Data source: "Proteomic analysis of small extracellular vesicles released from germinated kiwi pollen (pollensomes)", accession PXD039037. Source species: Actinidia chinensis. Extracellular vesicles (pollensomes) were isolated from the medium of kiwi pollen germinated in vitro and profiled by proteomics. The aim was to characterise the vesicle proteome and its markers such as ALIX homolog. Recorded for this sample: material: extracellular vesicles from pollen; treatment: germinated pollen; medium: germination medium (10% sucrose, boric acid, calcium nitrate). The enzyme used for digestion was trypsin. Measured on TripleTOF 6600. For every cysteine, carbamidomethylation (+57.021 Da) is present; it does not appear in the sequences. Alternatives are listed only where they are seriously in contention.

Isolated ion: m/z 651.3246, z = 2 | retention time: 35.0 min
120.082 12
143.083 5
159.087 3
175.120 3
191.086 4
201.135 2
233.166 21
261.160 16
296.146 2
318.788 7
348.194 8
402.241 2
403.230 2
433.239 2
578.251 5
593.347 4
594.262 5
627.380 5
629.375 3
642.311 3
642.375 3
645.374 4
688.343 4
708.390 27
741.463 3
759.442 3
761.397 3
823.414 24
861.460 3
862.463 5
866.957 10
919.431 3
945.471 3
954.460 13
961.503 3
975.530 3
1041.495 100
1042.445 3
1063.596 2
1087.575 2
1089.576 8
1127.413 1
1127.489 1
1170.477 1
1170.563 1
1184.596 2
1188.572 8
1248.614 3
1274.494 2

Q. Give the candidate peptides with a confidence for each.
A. LFSMDPYTSIK
ID confidence: secure, 99%

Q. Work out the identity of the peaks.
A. 1041.495: y9, 708.390: y6, 823.414: y7, 233.166: a2, 261.160: b2, 954.460: y8, 120.082: imm. F, 348.194: b3, 1188.572: y10, 594.262: b5, 642.311: precursor-H2O^2, 1042.445: b9, 1170.563: y10-H2O

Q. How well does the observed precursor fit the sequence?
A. Calculation gives m/z 651.3259, hence an error of -2.1 ppm.